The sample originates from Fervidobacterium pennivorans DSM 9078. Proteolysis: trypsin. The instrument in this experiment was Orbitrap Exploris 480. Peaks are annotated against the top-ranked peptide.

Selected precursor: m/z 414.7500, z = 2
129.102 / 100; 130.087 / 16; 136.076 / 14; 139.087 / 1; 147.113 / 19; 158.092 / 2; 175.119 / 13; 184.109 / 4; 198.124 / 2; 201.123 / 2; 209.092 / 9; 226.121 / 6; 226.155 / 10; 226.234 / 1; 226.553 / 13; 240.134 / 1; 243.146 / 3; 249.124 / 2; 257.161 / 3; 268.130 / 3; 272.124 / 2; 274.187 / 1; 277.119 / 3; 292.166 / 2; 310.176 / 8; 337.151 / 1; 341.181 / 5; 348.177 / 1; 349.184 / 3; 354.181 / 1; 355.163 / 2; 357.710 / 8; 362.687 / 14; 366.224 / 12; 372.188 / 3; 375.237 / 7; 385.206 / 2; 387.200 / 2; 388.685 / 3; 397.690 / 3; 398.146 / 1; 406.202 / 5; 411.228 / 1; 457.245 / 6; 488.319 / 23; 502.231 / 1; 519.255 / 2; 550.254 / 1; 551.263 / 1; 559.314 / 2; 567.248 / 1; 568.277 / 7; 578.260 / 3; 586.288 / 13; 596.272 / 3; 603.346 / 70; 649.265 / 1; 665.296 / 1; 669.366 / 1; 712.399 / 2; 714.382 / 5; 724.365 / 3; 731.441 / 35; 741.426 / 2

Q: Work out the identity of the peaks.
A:
ion	m/z
y1	175.119
y2	274.187
y3	375.237
y4	488.319
y5	603.346
y6	731.441
y6^2	366.224
b2	226.155
b3	341.181
y1-17	158.092
y2-17	257.161
y6-17^2	357.710

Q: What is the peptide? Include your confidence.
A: PKDITVR
Chance of being right: 99%

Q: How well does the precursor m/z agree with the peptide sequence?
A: The calculated m/z is 414.7505, so the error is -1.3 ppm.